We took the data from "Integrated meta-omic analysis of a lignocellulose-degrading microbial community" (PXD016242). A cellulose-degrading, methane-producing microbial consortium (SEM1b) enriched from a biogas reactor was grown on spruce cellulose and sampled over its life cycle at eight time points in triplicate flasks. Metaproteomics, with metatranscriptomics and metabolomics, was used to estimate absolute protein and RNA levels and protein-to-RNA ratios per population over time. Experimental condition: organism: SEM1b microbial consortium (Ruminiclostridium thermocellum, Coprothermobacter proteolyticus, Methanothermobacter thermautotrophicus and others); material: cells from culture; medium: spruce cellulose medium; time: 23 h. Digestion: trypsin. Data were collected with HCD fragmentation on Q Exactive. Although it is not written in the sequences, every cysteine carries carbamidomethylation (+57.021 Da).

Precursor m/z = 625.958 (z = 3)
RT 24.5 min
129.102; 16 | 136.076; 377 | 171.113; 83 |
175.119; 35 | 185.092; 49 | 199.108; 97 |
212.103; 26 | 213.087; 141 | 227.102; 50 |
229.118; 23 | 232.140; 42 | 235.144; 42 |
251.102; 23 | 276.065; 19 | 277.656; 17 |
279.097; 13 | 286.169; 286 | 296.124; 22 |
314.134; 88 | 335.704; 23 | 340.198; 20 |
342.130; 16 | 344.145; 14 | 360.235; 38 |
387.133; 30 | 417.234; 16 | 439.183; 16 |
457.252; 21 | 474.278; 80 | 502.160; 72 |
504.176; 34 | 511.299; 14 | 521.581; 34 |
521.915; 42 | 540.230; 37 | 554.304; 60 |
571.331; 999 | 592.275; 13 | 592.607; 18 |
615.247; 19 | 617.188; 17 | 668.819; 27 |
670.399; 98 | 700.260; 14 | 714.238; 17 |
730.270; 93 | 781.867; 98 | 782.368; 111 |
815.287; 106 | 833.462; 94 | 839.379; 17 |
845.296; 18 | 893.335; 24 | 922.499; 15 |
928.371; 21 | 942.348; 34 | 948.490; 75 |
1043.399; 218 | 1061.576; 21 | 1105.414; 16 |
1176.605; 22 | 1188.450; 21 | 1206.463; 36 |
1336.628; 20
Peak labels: 136.076 (Y immonium); 171.113 (a2); 175.119 (y1); 185.092 (PD-CO internal); 199.108 (b2); 212.103 (PN internal); 213.087 (PD internal); 227.102 (PE internal); 229.118 (DL internal); 232.140 (y2); 251.102 (DY-CO internal); 276.065 (CD internal); 277.656 (y5-NH3 2+); 279.097 (DY internal); 286.169 (y5 2+); 296.124 (b3-H2O); 314.134 (b3); 335.704 (y6 2+); 340.198 (PNK internal); 342.130 (DPE internal); 344.145 (DLD internal); 360.235 (y3); 387.133 (PEC internal); 417.234 (y7 2+); 439.183 (PDPE internal); 457.252 (y4-NH3); 474.278 (y4); 502.160 (DPEC internal); 504.176 (CDLD internal); 521.581 (y13 3+); 521.915 (y13 3+ M+1); 540.230 (b5); 554.304 (y5-NH3); 571.331 (y5); 592.275 (y15 3+); 592.607 (y15 3+ M+1); 615.247 (PECDL internal); 668.819 (y11 2+); 670.399 (y6); 700.260 (b6); 714.238 (PDPECD internal); 730.270 (PECDLD internal); 781.867 (y13 2+); 782.368 (y13 2+ M+1); 815.287 (b7); 833.462 (y7); 839.379 (y14 2+); 928.371 (b8); 948.490 (y8); 1043.399 (b9); 1061.576 (y9); 1176.605 (y10); 1188.450 (b10-H2O); 1206.463 (b10); 1336.628 (y11)
Proposed peptide: TPDPECDLDYVPNKGR
Est. probability: 99%
Other contenders: none
Matched intensity: 95%; Bond coverage: 14 of 15; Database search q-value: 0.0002; Species: Acetivibrio thermocellus; Precursor neutral mass: 1874.852 Da; Residues whose order the peaks leave open: P4-E5